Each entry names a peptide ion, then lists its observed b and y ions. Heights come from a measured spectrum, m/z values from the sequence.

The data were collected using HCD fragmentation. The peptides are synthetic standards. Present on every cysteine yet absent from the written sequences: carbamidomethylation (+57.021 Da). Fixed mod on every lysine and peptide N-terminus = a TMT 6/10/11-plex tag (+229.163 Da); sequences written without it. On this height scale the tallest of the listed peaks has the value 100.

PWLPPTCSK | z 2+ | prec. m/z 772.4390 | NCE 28
  626.39 100 (b3)
  918.49 98 (y6)
  513.30 39 (b2)
  459.75 11 (y6++)
  821.44 11 (y5)
  376.28 8 (y1)
  1031.58 6 (y7)
  463.31 4 (y2)
  623.34 3 (y3)
  723.44 3 (b4)
  724.39 3 (y4)
  327.22 1 (b1)
  921.54 1 (b6)
  1217.66 1 (y8)

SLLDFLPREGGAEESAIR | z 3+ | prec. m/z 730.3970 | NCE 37
  658.40 100 (b4)
  766.40 95 (y14++)
  175.12 51 (y1)
  805.47 26 (b5)
  446.27 23 (y4)
  317.20 16 (b1)
  430.29 16 (b2)
  636.32 14 (y12++)
  807.94 12 (b13++)
  918.55 12 (b6)
  575.31 11 (y5)
  951.49 11 (b16++)
  543.37 10 (b3)
  872.46 10 (b14++)
  889.44 10 (y9)
  915.98 10 (b15++)
  1008.04 6 (b17++)
  743.42 5 (b12++)
  288.20 4 (y2)
  692.86 4 (y13++)
  823.91 4 (y15++)
  880.45 4 (y16++)
  936.99 4 (y17++)
  359.24 3 (y3)
  650.88 2 (b9++)
  679.39 2 (b10++)
  704.36 2 (y6)
  775.39 2 (y7)
  832.42 2 (y8)
  707.90 1 (b11++)

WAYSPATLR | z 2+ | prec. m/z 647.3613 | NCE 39
  175.12 100 (y1)
  737.38 54 (b4)
  416.25 53 (b1)
  487.29 44 (b2)
  878.47 38 (y8)
  650.35 34 (b3)
  557.34 19 (y5)
  807.44 17 (y7)
  905.47 15 (b6)
  644.37 13 (y6)
  288.20 12 (y2)
  389.25 9 (y3)
  1006.52 9 (b7)
  834.43 4 (b5)
  460.29 3 (y4)

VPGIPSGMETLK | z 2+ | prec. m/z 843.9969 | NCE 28
  329.24 100 (b1)
  1358.76 61 (y11)
  679.88 51 (y11++)
  1091.60 41 (y8)
  596.40 34 (b4)
  546.30 16 (y8++)
  376.28 8 (y1)
  590.41 6 (y3)
  483.31 4 (b3)
  489.36 3 (y2)
  719.45 3 (y4)
  907.51 3 (y6)
  994.54 2 (y7)
  1097.59 2 (b9)
  1204.68 2 (y9)
  1311.72 2 (b11)
  426.29 1 (b2)
  780.48 1 (b6)
  850.49 1 (y5)

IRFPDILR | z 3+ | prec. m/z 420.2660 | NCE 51
  175.12 100 (y1)
  343.25 37 (b1)
  401.29 36 (y3)
  250.18 33 (b2++)
  288.20 18 (y2)
  429.76 12 (b5++)
  613.37 12 (y5)
  516.31 11 (y4)
  372.24 3 (b4++)
  760.44 3 (y6)
  323.72 2 (b3++)
  499.36 2 (b2)
  858.50 1 (b5)